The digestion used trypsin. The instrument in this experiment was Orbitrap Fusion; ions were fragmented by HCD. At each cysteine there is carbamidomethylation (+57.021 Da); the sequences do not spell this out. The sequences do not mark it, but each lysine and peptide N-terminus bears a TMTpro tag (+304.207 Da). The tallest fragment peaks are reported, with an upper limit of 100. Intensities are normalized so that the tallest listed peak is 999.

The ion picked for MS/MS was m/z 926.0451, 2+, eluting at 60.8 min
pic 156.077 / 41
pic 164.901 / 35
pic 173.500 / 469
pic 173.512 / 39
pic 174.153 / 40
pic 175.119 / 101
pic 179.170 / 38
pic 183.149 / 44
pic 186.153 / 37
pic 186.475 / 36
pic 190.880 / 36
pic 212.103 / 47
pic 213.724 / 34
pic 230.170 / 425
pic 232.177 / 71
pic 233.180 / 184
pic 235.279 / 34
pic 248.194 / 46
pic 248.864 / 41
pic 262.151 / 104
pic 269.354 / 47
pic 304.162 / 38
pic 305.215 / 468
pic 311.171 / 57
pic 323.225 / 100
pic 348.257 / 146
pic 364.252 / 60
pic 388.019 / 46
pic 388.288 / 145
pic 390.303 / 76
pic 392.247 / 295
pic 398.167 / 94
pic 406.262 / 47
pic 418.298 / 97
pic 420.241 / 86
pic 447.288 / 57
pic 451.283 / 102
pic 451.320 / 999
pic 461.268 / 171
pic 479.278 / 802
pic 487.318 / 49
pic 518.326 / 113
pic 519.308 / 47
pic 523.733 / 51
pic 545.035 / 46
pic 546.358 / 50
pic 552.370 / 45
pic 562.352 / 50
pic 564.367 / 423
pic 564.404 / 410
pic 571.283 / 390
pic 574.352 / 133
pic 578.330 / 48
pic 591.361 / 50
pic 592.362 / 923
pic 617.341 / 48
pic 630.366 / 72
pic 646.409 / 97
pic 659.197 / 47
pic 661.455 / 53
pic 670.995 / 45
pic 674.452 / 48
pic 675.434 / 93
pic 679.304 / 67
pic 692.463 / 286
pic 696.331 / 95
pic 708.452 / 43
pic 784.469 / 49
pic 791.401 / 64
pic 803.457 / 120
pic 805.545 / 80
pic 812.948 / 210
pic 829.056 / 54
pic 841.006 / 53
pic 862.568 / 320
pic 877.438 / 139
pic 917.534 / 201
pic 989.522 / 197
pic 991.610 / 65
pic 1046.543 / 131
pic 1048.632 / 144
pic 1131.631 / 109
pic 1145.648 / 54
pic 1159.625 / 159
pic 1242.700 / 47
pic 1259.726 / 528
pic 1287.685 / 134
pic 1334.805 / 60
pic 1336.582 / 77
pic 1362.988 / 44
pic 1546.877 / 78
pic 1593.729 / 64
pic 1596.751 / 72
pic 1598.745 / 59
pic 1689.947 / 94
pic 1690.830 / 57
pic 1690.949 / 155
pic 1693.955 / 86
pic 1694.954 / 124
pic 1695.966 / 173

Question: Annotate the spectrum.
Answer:
  212.103 int. PN
  305.215 tag ion
  364.252 a1
  392.247 b1
  398.167 int. PNGE
  451.283 a2
  451.320 y1
  461.268 b2-H2O
  479.278 b2
  564.367 a3
  564.404 y2
  574.352 b3-H2O
  592.362 b3
  630.366 y9++
  674.452 y3-H2O
  675.434 y3-NH3
  692.463 y3
  803.457 b5
  805.545 y4
  862.568 y5
  917.534 p-NH3++
  989.522 b7
  991.610 y6
  1046.543 b8
  1048.632 y7
  1131.631 a9
  1145.648 y8-NH3
  1159.625 b9
  1242.700 y9-NH3
  1259.726 y9
  1287.685 b10

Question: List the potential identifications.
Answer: SSLPNGEGLQLK
Match confidence: high, 99%

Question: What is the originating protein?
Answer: Protein phosphatase 1H (Ppm1h, Q5M821), residues 122 to 133.

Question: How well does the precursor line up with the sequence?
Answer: Computed m/z 926.0452, giving -0.1 ppm error.